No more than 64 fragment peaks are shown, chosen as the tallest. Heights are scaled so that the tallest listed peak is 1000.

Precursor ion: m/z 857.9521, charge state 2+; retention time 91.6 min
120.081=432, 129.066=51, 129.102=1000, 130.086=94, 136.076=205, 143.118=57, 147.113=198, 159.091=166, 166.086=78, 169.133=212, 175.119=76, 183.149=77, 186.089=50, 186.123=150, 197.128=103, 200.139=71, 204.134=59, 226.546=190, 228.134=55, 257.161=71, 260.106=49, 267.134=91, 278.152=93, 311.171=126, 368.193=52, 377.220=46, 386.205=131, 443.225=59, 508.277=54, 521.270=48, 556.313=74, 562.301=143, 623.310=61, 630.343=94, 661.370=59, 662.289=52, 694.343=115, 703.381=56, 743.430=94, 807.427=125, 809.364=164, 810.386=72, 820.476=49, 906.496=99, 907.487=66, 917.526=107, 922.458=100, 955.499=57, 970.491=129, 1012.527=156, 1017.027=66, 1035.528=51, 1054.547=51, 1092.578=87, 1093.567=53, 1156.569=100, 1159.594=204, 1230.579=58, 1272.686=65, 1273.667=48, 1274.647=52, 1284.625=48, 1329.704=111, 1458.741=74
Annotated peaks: {"147.11": "y1 +K", "278.15": "y2 +M", "377.22": "y3 +V", "562.30": "y5 +GQ", "661.37": "y6 +V", "955.50": "y8 +FF", "1012.53": "y9 +G", "1159.59": "y10 +F", "1272.69": "y11 +L", "1329.70": "y12 +G", "1458.74": "y13 +E", "129.07": "b2 +AG", "257.16": "b3 +K", "386.21": "b4 +E", "443.23": "b5 +G", "556.31": "b6 +L", "703.38": "b7 +F", "1054.55": "b10 +GFF", "129.10": "y1-H2O", "130.09": "y1-NH3", "368.19": "b4-H2O", "120.08": "immonium F"}
Hits:
#1 AGKEGLFGFFVGQVMK, 0.99
Molecular formula: C81H123N19O20S
Calculated mass: 1713.8912 Da
Bond coverage: 12 of 15
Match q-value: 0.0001
Precursor neutral mass: 1713.890 Da
Order not fixed by the main ion series: A1-G2, G12-Q13

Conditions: Sampled organism(s): Fervidobacterium pennivorans DSM 9078. Recorded for this sample: strain: DSM 9078; genome: CP003260. The enzyme used for digestion was trypsin. The experiment used Orbitrap Exploris 480 as its mass spectrometer.